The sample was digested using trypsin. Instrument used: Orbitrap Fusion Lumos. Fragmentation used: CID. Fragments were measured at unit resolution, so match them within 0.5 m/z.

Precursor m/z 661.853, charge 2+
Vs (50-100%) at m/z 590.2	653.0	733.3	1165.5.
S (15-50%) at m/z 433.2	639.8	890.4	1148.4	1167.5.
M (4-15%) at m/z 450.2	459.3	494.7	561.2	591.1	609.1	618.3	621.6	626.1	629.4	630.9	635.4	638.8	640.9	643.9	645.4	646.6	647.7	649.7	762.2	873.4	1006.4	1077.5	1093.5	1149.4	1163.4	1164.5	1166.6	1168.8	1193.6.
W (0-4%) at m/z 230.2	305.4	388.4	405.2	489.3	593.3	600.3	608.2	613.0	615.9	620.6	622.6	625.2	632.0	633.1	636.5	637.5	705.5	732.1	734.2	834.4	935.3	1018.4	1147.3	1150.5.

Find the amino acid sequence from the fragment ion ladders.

Since the precursor at m/z 661.853 has charge 2+, its neutral mass is 1321.691 Da.

y series read C-terminus first; origin at water plus a proton (19.018):
y ion 489.3: +470.3 = residues not identified by this step
y ion 590.2: +100.9 = T
y ion 762.2: +172.0 = a gap that could be A + T, or D + G
y ion 890.4: +128.2 = Q
MH+ - last y ion: 432.3 = Q with the terminal +304.21

b ions, from the N-terminus, starting at a proton (1.007):
b1 433.2: +432.2 = Q with the terminal +304.21
b2 561.2: +128.0 = Q
b3 618.3: +57.1 = G
b4 733.3: +115.0 = D
b5 834.4: +101.1 = T
b6 935.3: +100.9 = T
b7 1006.4: +71.1 = A
b8 1077.5: +71.1 = A
b9 1148.4: +70.9 = A
From the final b ion to the full peptide (MH+, water subtracted): 156.3 = R

Peptide match [+304.2071]-QQGDTTAAAR; calc. mass 1321.691 Da.

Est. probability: 99%
Labelled peaks: 405.2 = a(1) | 433.2 = b(1) | 489.3 = y(5) | 561.2 = b(2) | 590.2 = y(6) | 591.1 = y(6) iso1 | 600.3 = b(3)-H2O | 618.3 = b(3) | 653.0 = parent-H2O++ | 733.3 = b(4) | 734.2 = b(4) iso1 | 762.2 = y(8) | 834.4 = b(5) | 873.4 = y(9)-NH3 | 890.4 = y(9) | 935.3 = b(6) | 1006.4 = b(7) | 1077.5 = b(8) | 1148.4 = b(9) | 1149.4 = b(9) iso1